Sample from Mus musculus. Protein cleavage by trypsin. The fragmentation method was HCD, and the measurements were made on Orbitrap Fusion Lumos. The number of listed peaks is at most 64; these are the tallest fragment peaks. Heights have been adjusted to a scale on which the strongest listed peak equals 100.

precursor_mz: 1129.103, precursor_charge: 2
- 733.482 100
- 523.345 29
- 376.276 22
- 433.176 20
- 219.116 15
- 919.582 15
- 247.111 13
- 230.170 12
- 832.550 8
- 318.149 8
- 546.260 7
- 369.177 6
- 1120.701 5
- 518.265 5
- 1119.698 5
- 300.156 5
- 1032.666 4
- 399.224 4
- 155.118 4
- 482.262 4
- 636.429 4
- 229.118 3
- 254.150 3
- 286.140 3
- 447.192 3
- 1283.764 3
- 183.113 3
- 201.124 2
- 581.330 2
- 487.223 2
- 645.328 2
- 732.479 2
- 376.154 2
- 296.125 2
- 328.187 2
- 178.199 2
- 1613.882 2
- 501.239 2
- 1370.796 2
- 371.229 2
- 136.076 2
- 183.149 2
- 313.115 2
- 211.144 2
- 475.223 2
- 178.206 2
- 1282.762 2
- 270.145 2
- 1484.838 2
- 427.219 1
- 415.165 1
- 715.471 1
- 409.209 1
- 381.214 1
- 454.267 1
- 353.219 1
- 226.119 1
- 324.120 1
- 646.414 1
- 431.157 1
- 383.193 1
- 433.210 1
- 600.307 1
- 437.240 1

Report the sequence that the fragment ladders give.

Precursor record: m/z 1129.103 | charge 2+ | neutral mass 2256.191 Da.

Stepping through the y ions from the C-terminus, beginning from water plus a proton (19.018):
y1 376.276: +357.258 = K(+229.16)
y2 523.345: +147.069 = F
y3 636.429: +113.084 = L/I
y4 733.482: +97.053 = P
y5 832.550: +99.068 = V
y6 919.582: +87.032 = S
y7 1032.666: +113.084 = L/I
y8 1119.698: +87.032 = S
y9 1282.762: +163.064 = Y
Whole peptide (MH+) minus the last y ion: 974.44 = a gap (residues unknown)

b ladder from the N-terminus, baseline proton = 1.007:
b2 247.111: +246.104 = tentatively M(+15.99) + V, order unknown
b3 318.149: +71.038 = A
b4 433.176: +115.027 = D
b5 546.260: +113.084 = L/I
b6 645.328: +99.068 = V

From b 645.328, y 1282.762 and the neutral mass: 330.12 = a gap (residues unknown)

So far the sequence reads <246.104>ADLV<330.12>YSLSVPLFK(+229.16), with masses in place of the unread parts. Read L as L or I.

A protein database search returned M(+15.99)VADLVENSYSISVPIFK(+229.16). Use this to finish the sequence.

M(+15.99)V accounts for the 246.104 gap (calc. 246.104).
ENS accounts for the 330.12 gap (calc. 330.118).
Whole peptide: calculated 2256.191 Da, measured 2256.191.

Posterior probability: 99%
Ions assigned:
Imm-Y 136.076
b2-CH4SO 183.113
internal PI-CO 183.149
internal SI 201.124
internal PI 211.144
a2 219.116
internal DL 229.118
intact tag 230.170
b2 247.111
b3-CH4SO 254.150
internal VAD 286.140
internal ADL 300.156
b3 318.149
internal DLV 328.187
b4-CH4SO 369.177
y1 376.276
internal VADL 399.224
b4-H2O 415.165
b4 433.176
b5-CH4SO 482.262
a5 518.265
y2 523.345
b5 546.260
b6-CH4SO 581.330
y3 636.429
b6 645.328
y4-H2O 715.471
y4 733.482
y5 832.550
y6 919.582
y7 1032.666
y8 1119.698
y8 iso1 1120.701
y9 1282.762